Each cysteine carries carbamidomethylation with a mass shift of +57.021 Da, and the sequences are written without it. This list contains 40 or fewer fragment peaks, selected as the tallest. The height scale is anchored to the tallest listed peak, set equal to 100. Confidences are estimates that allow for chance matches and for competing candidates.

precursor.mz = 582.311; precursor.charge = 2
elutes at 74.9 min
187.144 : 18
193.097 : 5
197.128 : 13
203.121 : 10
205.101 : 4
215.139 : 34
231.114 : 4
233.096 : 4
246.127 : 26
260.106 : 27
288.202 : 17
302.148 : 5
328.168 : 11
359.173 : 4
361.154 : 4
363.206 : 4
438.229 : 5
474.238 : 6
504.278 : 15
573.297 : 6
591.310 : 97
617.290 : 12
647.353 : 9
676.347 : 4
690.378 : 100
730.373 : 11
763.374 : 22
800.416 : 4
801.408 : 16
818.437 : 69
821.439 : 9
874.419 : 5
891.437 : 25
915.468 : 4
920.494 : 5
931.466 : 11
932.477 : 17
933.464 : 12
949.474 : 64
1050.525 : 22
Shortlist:
* LTMQVSSLQ(+0.98)R 99%
Matched intensity: 70%
Source protein: Protein DEK (DEK, P35659)
Location: 66-75
Protein's organism: Homo sapiens
Precursor neutral mass: 1162.607 Da
Residues the ladder does not order: S7-R10
Fragment ions: 504.278: y4, 591.310: y5, 690.378: y6, 818.437: y7, 949.474: y8, 1050.525: y9, 215.139: b2, 474.238: b4, 801.408: y7-NH3, 931.466: y8-H2O, 197.128: b2-H2O, 328.168: b3-H2O, 187.144: a2, 205.101: internal TM-CO, 233.096: internal TM, 260.106: internal MQ, 359.173: internal MQV, 361.154: internal TMQ

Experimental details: Material from Homo sapiens was analysed. Sample conditions: run type: fraction series; material: cell lysate tryptic digest; method: 2D SCX-RP UHPLC-MS/MS, long gradients; fraction: SCX 20 mM salt step. The proteins had been digested by trypsin. Fragmentation: HCD.